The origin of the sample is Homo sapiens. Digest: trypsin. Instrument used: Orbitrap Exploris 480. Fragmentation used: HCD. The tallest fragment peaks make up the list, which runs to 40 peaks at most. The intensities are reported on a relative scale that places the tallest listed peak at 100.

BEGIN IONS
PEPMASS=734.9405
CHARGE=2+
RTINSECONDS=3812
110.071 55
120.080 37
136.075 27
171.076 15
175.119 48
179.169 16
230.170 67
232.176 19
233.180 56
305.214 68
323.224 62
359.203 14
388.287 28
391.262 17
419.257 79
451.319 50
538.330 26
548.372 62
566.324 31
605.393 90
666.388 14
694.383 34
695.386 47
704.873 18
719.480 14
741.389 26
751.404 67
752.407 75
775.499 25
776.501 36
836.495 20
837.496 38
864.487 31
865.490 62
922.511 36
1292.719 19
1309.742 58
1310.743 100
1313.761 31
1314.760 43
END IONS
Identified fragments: 120.080: imm(F), 305.214: cleaved tag, 391.262: a1, 419.257: b1, 451.319: y1, 538.330: a2, 548.372: y2, 566.324: b2, 605.393: y3, 666.388: a3, 694.383: b3, 751.404: b4, 775.499: y5, 836.495: a5, 864.487: b5
Peptide: [TMTpro]-NFQGIGPK[TMTpro]
How sure: high, 99%
Theoretical neutral mass: 1467.8695 Da; Mass error: -2.1 ppm; Explained intensity: 39%; Bonds covered: 7 of 7; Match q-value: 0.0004; Source protein: Macrophage metalloelastase (MMP12, P39900); Protein positions: 421-428; Organism: Homo sapiens; Measured neutral mass: 1467.866 Da